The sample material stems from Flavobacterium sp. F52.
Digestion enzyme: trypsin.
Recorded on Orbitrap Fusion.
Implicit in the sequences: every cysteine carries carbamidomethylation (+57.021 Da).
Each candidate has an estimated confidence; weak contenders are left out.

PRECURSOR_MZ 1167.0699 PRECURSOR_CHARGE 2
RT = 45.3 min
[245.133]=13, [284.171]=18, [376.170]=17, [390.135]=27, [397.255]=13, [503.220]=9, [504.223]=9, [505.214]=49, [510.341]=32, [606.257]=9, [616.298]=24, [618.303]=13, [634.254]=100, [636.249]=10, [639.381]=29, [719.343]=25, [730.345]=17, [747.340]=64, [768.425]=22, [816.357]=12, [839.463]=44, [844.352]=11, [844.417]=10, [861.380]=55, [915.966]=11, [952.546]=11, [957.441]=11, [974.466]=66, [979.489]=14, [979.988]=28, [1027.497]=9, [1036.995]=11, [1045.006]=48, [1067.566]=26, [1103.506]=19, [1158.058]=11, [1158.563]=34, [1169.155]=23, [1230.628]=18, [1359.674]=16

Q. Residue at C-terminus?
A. Lysine [K].

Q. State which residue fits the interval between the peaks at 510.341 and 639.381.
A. Between the peaks lies a gap of 129.040, matching glutamate (E), for which the residue mass is 129.043.

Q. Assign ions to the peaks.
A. [(245.133, "b2"), (284.171, "y2"), (376.170, "b3"), (390.135, "internal MEE"), (397.255, "y3"), (503.220, "internal IMEE"), (505.214, "b4"), (510.341, "y4"), (606.257, "a5"), (634.254, "b5"), (639.381, "y5"), (719.343, "a6"), (747.340, "b6"), (768.425, "y6"), (839.463, "y7"), (844.352, "b7-NH3"), (861.380, "b7"), (952.546, "y8"), (957.441, "b8-NH3"), (974.466, "b8"), (979.489, "y16^2"), (979.988, "y16^2 13C"), (1045.006, "y17^2"), (1067.566, "y9"), (1103.506, "b9"), (1158.058, "precursor-H2O^2"), (1158.563, "precursor-NH3^2"), (1230.628, "y10"), (1359.674, "y11")]

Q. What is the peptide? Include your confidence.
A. MIMEELNIEYDLAEELLHK [very high]

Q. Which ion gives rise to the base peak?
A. At m/z 634.254 the ion is b5, which denotes the first 5 residues (MIMEE), charge 1+.

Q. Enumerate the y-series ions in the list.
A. y2, y3, y4, y5, y6, y7, y8, y9, y10, y11, y16 and y17.